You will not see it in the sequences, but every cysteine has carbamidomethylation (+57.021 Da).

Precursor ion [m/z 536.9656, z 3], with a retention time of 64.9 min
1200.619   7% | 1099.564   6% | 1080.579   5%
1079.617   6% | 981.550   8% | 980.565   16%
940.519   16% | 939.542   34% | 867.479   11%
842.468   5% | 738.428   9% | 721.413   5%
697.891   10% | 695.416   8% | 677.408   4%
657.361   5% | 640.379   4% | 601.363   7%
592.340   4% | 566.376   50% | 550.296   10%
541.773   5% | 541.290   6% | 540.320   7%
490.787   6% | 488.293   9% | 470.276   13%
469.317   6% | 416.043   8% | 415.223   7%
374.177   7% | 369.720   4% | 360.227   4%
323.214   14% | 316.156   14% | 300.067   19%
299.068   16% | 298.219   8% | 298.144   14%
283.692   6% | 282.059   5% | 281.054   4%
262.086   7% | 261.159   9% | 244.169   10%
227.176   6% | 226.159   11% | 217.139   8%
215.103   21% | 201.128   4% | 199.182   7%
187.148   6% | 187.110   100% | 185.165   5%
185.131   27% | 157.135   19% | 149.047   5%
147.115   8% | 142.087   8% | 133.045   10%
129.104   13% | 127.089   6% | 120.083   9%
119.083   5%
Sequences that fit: {"DVDSLVIEHIQVNK": 0.99}
Modifications: none; Chemical formula: C70H117N19O24; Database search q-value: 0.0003; Protein: Large ribosomal subunit protein uL22 (RPL17, P18621); Precursor neutral mass: 1607.875 Da; Cleavage: one end was not made by the enzyme; Residues the ladder does not order: D1-V2, S4-L5
Peak labels:
1200.619   7% unknown | 1099.564   6% unknown | 1080.579   5% unknown
1079.617   6% y9 | 981.550   8% unknown | 980.565   16% y8
940.519   16% unknown | 939.542   34% unknown | 867.479   11% y7
842.468   5% unknown | 738.428   9% y6 | 721.413   5% y6-NH3
697.891   10% y12^2 | 695.416   8% unknown | 677.408   4% unknown
657.361   5% unknown | 640.379   4% y11^2 | 601.363   7% y5
592.340   4% unknown | 566.376   50% unknown | 550.296   10% unknown
541.773   5% unknown | 541.290   6% unknown | 540.320   7% y9^2
490.787   6% y8^2 | 488.293   9% y4 | 470.276   13% y4-H2O
469.317   6% unknown | 416.043   8% unknown | 415.223   7% internal-VDSL
374.177   7% unknown | 369.720   4% y6^2 | 360.227   4% y3
323.214   14% unknown | 316.156   14% internal-DSL | 300.067   19% unknown
299.068   16% unknown | 298.219   8% unknown | 298.144   14% internal-DSL-H2O
283.692   6% unknown | 282.059   5% unknown | 281.054   4% unknown
262.086   7% unknown | 261.159   9% y2 | 244.169   10% unknown
227.176   6% unknown | 226.159   11% unknown | 217.139   8% unknown
215.103   21% b2 | 201.128   4% unknown | 199.182   7% unknown
187.148   6% unknown | 187.110   100% a2 | 185.165   5% unknown
185.131   27% unknown | 157.135   19% unknown | 149.047   5% unknown
147.115   8% y1 | 142.087   8% unknown | 133.045   10% unknown
129.104   13% y1-H2O | 127.089   6% unknown | 120.083   9% unknown
119.083   5% unknown

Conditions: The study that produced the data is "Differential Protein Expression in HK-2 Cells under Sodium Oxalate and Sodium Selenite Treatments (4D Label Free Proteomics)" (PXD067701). Taxon: Homo sapiens. The sample: strain: HK-2; material: cells; treatment: sodium oxalate. Protein cleavage by trypsin. Acquisition details: instrument Q Exactive, fragmentation HCD.